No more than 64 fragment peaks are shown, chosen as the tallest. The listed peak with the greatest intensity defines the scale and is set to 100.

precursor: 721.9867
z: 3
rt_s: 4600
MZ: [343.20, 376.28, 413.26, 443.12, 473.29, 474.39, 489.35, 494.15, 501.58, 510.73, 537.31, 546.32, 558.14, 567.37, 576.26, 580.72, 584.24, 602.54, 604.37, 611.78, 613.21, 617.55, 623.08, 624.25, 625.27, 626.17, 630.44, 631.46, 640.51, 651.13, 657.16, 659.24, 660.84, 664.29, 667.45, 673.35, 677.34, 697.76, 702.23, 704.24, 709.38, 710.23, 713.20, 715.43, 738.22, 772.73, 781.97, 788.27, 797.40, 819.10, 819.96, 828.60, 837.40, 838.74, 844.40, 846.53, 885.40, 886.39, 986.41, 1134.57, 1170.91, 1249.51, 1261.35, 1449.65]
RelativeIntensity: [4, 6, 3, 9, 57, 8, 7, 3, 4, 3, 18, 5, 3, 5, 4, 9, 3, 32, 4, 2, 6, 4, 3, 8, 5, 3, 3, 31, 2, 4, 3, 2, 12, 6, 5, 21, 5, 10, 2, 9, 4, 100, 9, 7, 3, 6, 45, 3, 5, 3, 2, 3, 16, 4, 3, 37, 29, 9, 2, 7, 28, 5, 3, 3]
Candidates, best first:
- [+229.1629]-S[+79.9663]MDEFTASTPADLGEAGR (prob. 0.60)
- [+229.1629]-SMDEFT[+79.9663]ASTPADLGEAGR (prob. 0.25)
Too few site-determining ions to place the modification firmly.
From protein: Wings apart-like protein homolog (WAPL, Q7Z5K2) | Residues: 380-397
Peak identities for the leading candidate:
y5+: 489.35
y6+: 602.54
y9+: 885.40
y9++: 443.12
y11++: 537.31
y16++: 819.10
b12++: 781.97
b9-H2O++: 631.46
y9+ M+1: 886.39

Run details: The biological source of the sample is Homo sapiens. Sample details: strain: HEK293T; material: cells; extract: phosphopeptide enrichment (Fe-NTA); fraction: 3. The digesting enzyme was trypsin. Mass spectrometer Orbitrap Fusion Lumos, fragmentation CID. MS2 resolution: low (0.5 m/z tolerance).